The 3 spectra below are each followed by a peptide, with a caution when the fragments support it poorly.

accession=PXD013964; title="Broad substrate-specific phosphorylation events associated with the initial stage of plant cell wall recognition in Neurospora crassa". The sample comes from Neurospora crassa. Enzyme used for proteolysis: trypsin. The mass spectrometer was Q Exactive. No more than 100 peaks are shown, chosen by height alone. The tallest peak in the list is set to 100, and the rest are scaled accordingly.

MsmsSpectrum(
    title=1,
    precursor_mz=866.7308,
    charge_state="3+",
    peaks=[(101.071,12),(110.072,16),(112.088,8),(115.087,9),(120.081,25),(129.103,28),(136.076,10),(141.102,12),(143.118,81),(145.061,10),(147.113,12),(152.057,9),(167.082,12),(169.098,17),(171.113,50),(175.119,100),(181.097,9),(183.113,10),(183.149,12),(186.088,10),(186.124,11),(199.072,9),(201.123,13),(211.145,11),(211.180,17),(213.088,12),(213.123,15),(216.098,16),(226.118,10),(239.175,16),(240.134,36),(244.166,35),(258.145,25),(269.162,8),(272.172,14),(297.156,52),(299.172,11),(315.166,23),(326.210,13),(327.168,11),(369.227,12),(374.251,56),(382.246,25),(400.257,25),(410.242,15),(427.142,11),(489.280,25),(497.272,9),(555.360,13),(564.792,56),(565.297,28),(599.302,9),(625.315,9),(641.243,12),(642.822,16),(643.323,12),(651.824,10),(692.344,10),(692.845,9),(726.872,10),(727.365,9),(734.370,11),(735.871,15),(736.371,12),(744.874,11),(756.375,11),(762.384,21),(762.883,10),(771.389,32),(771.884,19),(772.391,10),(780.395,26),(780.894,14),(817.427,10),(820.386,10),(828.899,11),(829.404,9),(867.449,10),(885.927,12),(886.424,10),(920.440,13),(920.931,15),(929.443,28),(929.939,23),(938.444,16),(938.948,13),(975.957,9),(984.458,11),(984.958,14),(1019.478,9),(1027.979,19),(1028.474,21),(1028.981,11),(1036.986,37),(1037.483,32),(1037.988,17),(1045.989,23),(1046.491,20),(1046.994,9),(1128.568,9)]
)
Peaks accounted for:
y1 +R 175.119
y3 +AK 374.251
y4 +D 489.280
y10 1128.568
y10^2 564.792
b2 +GL 171.113
b3 +S 258.145
b4 +G 315.166
y11-98^2 599.302
y12-98^2 642.822
y14-98^2 735.871
y15-98^2 771.389
y16-98^2 828.899
y17-98^2 885.927
y18-98^2 929.443
y20-98^2 1036.986
b3-18 240.134
b4-18 297.156
b5-18 410.242
b6-18 497.272
a2 143.118
internal-PA-28 141.102
internal-SG 145.061
internal-PA 169.098
internal-LS-18 183.113
internal-LS 201.123
internal-SQ 216.098
imm. Q 101.071
imm. R-17 112.088
y10^2 13C 565.297
y12-98^2 13C 643.323
y14-98^2 13C 736.371
y15-98^2 13C 771.884
y15-98^2 13C2 772.391
y16-98^2 13C 829.404
y17-98^2 13C 886.424
y18-98^2 13C 929.939
y20-98^2 13C 1037.483
y20-98^2 13C2 1037.988
Ranked matches:
#1 GLSGLSQSNDASVSS(+79.97)PAAERDDAKR - 95%
Chemical formula: C100H169N34O45P
Neutral mass: 2597.171 Da

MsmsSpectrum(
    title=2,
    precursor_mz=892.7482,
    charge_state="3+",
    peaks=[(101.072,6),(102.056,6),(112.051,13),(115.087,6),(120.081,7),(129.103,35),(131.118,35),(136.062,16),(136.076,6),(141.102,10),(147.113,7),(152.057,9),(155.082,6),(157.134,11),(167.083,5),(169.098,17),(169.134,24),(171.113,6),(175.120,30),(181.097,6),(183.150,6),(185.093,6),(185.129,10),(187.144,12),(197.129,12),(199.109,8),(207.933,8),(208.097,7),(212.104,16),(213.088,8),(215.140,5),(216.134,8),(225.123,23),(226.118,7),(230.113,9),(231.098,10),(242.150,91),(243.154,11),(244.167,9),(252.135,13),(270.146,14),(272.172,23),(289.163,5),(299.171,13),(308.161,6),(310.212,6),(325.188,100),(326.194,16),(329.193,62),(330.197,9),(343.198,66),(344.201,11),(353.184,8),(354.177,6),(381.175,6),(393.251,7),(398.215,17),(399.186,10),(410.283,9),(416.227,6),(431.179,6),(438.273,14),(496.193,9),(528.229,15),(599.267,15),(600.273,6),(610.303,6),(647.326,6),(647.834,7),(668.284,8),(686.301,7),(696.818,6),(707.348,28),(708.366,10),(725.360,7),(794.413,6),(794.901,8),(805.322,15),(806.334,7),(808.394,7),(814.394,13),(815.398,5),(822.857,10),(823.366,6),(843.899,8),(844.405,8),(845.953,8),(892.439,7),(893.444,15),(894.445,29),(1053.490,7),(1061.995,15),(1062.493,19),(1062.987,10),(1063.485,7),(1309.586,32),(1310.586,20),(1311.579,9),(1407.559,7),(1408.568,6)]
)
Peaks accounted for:
y1 +R 175.120
y3 +PG 329.193
y4 +S(+79.97) 496.193
y7 +PPD 805.322
y13 1407.559
b2 +LQ 242.150
b3 +T 343.198
y4-98 398.215
y6-98 610.303
y7-98 707.348
y7-98^2 354.177
y8-98 808.394
y13-98 1309.586
y21-98^2 1061.995
b2-17 225.123
b3-18 325.188
b4-18 438.273
internal-PA-28 141.102
internal-PG 155.082
internal-PS-18 167.083
internal-PA 169.098
internal-TP-28 171.113
internal-TP-18 181.097
internal-PS 185.093
internal-TI-28 187.144
internal-TI-18 197.129
internal-TP 199.109
internal-QT-18 212.104
internal-PD 213.088
internal-TI 215.140
internal-SK 216.134
internal-QT 230.113
internal-TE 231.098
internal-PAT-18 252.135
internal-PAT 270.146
internal-PATE 399.186
internal-ATEE 431.179
internal-PATEE 528.229
internal-PATEEA 599.267
imm. Q 101.072
imm. E 102.056
b2 13C 243.154
b3-18 13C 326.194
y3 13C 330.197
b3 13C 344.201
internal-PATEEA 13C 600.273
y21-98^2 13C 1062.493
y21-98^2 13C2 1062.987
y21-98^2 13C3 1063.485
y13-98 13C 1310.586
y13-98 13C2 1311.579
y13 13C 1408.568
Ranked matches:
#1 LQTIPATEEASKPSGMETPPDS(+79.97)PGR - 90%
Chemical formula: C109H179N30O44PS
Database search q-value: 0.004
Neutral mass: 2675.223 Da

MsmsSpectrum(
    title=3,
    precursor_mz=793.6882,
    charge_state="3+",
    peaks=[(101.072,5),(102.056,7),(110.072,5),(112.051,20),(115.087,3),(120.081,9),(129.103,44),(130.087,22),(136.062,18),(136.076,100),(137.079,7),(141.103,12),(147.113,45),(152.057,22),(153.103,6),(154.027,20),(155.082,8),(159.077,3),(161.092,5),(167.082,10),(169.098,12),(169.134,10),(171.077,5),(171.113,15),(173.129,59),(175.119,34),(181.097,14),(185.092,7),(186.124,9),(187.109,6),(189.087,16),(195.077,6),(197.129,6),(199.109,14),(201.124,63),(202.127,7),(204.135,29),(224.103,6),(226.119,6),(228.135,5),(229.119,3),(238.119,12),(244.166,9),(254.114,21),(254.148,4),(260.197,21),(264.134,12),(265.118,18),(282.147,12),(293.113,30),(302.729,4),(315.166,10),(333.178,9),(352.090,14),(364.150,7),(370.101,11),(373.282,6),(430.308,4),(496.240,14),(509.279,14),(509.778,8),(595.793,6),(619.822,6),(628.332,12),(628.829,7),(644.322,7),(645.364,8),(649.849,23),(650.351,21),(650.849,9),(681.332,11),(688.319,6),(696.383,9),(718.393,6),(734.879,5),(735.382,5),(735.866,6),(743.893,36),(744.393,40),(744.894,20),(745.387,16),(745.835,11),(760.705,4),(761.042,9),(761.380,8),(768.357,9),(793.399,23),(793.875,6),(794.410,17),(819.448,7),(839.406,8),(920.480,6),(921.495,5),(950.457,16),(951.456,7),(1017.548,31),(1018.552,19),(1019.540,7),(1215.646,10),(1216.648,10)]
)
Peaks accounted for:
y1 +K 147.113
y2 +G 204.135
y3 +E 333.178
y4 +Y 496.240
y9 950.457
b2 +SL 201.124
y1-18 129.103
y1-17 130.087
y2-18 186.124
y2-17 187.109
y3-18 315.166
a2 173.129
internal-YEA 364.150
imm. E 102.056
imm. Y 136.076
imm. Y 13C 137.079
b2 13C 202.127
y9 13C 951.456
Ranked matches:
#1 SLYEASPGGERTT(+79.97)PNGSVYEGK - 70%
#2 SLYEASPGGERT(+79.97)TPNGSVYEGK - 15%
#3 other - 15%
Localization is not certain.
Neutral mass: 2378.043 Da